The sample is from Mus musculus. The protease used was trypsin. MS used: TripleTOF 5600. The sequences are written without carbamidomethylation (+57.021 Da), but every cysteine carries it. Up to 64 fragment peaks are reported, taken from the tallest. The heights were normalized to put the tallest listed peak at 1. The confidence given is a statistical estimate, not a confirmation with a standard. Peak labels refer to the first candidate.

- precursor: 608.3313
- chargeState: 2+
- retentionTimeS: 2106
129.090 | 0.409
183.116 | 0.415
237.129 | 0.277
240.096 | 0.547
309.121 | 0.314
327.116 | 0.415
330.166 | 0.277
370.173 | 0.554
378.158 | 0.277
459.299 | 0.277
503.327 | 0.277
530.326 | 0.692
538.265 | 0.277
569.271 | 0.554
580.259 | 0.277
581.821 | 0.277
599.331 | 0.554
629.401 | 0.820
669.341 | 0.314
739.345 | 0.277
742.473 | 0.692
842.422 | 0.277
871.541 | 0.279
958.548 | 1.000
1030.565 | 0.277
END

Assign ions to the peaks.
b2-H2O	240.096
internal SEL	330.166
y4	459.299
y5	530.326
prec-H2O 2+	599.331
y6	629.401
y7	742.473
y8	871.541
y9	958.548

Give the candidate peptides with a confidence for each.
EQSELVAQALK
Confidence in the match: 0.99
Other candidates: -

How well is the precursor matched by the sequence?
By calculation the m/z is 608.3326, which means an error of -2.2 ppm.

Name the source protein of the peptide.
DnaJ heat shock protein family (Hsp40) member C13 (Dnajc13, D4AFX7), residues 2125 to 2135.

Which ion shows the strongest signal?
That peak, m/z 958.548, is y9: the last 9 residues (SELVAQALK), charge 1+.